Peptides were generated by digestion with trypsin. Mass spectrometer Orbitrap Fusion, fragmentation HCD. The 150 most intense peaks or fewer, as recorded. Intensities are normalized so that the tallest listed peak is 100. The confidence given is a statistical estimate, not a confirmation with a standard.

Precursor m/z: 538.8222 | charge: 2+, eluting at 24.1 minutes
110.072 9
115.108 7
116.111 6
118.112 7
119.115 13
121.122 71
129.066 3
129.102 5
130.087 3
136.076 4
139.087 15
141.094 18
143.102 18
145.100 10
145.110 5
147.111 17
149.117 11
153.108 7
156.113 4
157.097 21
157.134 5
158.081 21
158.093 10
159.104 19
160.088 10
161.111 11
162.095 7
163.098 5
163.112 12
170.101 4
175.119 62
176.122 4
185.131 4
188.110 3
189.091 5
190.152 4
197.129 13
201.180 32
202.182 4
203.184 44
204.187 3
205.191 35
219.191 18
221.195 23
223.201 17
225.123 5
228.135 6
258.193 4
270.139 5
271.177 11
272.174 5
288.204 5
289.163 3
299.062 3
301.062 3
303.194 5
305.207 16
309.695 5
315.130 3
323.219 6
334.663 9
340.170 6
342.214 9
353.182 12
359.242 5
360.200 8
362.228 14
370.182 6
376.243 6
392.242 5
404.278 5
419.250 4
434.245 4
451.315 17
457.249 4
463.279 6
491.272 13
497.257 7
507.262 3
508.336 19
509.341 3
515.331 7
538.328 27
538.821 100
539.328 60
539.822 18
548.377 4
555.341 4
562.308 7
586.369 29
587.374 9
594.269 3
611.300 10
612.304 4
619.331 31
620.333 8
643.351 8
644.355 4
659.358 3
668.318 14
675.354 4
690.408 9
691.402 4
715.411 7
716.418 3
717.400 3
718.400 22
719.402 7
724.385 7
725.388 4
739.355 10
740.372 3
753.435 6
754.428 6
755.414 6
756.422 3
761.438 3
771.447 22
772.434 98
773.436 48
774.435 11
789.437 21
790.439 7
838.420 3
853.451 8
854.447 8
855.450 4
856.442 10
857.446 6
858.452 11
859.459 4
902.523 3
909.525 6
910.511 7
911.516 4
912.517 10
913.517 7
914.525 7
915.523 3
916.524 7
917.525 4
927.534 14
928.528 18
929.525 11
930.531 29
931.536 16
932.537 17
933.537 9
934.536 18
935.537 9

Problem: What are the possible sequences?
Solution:
1. [+304.2054]-GEAGVALR 99%

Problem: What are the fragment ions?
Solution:
115.108 → reporter ion
116.111 → reporter ion
118.112 → reporter ion
119.115 → reporter ion
121.122 → reporter ion
158.093 → y(1)-NH3
175.119 → y(1)
176.122 → y(1) isotope
228.135 → internal-AGV
271.177 → y(2)-NH3
288.204 → y(2)
342.214 → y(3)-NH3
359.242 → y(3)
362.228 → b(1)
463.279 → a(2)
491.272 → b(2)
515.331 → y(5)
538.821 → parent++
539.328 → parent++ isotope
562.308 → b(3)
586.369 → y(6)
587.374 → y(6) isotope
619.331 → b(4)
620.333 → b(4) isotope
690.408 → a(5)
715.411 → y(7)
716.418 → y(7) isotope
718.400 → b(5)
719.402 → b(5) isotope
789.437 → b(6)
790.439 → b(6) isotope
902.523 → b(7)

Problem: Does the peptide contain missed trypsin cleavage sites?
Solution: Count: 0.

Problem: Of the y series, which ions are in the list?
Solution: y1, y2, y3, y5, y6 and y7.

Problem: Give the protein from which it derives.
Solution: Tripartite motif-containing protein 72 (MG53, A0A1W6R2B4), residues 199 to 206 (shared; other genes: 6).

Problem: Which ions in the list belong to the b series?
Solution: b1, b2, b3, b4, b5, b6 and b7.